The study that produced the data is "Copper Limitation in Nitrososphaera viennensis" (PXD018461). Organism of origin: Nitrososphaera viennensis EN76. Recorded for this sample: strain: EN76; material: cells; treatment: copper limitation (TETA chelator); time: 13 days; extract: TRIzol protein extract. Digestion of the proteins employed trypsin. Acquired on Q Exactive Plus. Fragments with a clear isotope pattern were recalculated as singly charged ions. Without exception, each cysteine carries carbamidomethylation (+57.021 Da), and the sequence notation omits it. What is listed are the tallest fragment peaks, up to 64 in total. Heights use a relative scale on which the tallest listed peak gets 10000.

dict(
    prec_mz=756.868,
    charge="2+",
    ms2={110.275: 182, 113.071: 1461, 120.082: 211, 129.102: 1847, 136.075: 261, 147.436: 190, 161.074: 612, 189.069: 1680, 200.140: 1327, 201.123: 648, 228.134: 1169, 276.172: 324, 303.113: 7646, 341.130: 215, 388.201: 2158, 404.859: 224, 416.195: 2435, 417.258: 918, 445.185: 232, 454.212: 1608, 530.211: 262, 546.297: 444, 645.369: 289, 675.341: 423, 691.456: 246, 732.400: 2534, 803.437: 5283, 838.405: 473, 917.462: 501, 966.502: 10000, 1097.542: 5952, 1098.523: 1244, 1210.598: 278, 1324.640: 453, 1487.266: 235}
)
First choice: GMNLMYASVENRK
Match confidence: very strong, 99%
Mods: none
Calculated mass: 1511.7225 Da
Explained intensity: 83%
Cleavages seen: 9 of 12
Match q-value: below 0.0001
Measured neutral mass: 1511.721 Da
Stretches of unproven order: G1-M2, N11-K13
Ion assignments: y1-H2O = 129.102, Y immonium = 136.075, a2 = 161.074, b2 = 189.069, internal-NL-CO = 200.140, internal-NL = 228.134, b3 = 303.113, a4 = 388.201, b4 = 416.195, y3 = 417.258, b5-NH3 = 530.211, y4 = 546.297, y5 = 645.369, y6 = 732.400, y7 = 803.437, y8 = 966.502, y9 = 1097.542